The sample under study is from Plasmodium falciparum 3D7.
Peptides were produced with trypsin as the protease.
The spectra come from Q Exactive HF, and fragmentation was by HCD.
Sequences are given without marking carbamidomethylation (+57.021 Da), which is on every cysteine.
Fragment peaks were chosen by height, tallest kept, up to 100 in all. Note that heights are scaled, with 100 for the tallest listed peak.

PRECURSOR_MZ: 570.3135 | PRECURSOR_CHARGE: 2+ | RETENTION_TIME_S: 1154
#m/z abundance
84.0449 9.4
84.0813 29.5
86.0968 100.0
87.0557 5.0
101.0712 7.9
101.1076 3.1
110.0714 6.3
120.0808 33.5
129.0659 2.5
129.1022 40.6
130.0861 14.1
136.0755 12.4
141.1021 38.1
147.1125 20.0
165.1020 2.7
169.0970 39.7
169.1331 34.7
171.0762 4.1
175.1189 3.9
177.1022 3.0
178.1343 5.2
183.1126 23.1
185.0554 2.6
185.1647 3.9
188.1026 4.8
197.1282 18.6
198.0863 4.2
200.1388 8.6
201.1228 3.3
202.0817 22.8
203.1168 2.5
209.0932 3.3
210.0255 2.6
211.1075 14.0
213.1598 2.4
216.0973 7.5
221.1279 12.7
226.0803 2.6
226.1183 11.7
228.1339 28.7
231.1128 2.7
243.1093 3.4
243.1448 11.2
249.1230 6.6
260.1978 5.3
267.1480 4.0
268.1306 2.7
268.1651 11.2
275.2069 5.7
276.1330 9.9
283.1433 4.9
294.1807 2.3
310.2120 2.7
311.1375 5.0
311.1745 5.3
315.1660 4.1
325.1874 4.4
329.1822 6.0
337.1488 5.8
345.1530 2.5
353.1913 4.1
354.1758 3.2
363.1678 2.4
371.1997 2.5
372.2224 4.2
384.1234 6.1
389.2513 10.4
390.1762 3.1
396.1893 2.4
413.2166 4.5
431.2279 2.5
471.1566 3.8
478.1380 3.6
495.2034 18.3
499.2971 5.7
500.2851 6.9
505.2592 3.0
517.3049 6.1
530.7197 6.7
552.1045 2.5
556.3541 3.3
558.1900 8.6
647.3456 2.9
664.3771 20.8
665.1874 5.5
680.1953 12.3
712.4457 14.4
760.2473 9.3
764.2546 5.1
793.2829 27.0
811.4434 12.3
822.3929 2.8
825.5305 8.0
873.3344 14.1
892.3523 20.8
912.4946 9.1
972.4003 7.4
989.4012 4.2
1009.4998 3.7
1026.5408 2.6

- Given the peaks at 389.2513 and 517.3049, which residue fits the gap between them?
  A residue mass of 128.0586, that of glutamine (Q), matches the observed gap of 128.0536.

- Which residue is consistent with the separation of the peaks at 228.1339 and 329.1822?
  Subtraction gives 101.0483, which matches the residue mass of threonine (T) (101.0477).

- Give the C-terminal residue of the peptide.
  Lysine [K].

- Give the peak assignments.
  86.0968 = imm(L/I); 129.1022 = y1-H2O; 120.0808 = imm(F); 84.0813 = imm(K-NH3); 228.1339 = b2; 664.3771 = y5; 147.1125 = y1; 130.0861 = y1-NH3; 211.1075 = b2-NH3; 811.4434 = y6; 389.2513 = y3; 84.0449 = imm(Q-NH3); 912.4946 = y7; 200.1388 = a2; 101.0712 = imm(Q); 500.2851 = y4-NH3; 517.3049 = y4; 329.1822 = b3; 499.2971 = y4-H2O; 275.2069 = y2; 311.1745 = b3-H2O; 87.0557 = imm(N); 372.2224 = y3-NH3; 1009.4998 = y8-NH3; 390.1762 = internal FQN; 101.1076 = imm(K); 505.2592 = y8-NH3²⁺; 647.3456 = y5-NH3; 1026.5408 = y8; 345.1530 = internal NTF-H2O; 396.1893 = internal TFF; 363.1678 = internal NTF

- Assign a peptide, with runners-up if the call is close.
  LNTFFQNKK
Certainty: firm, 99%
Lower-ranked matches: -

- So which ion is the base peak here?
  m/z 86.0968 is due to imm(L/I), that is, the immonium ion of leucine or isoleucine.

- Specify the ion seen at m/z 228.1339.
  For m/z 228.1339, the assignment is b2: the first 2 residues (LN), charge 1+.

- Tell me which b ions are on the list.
  b2 and b3.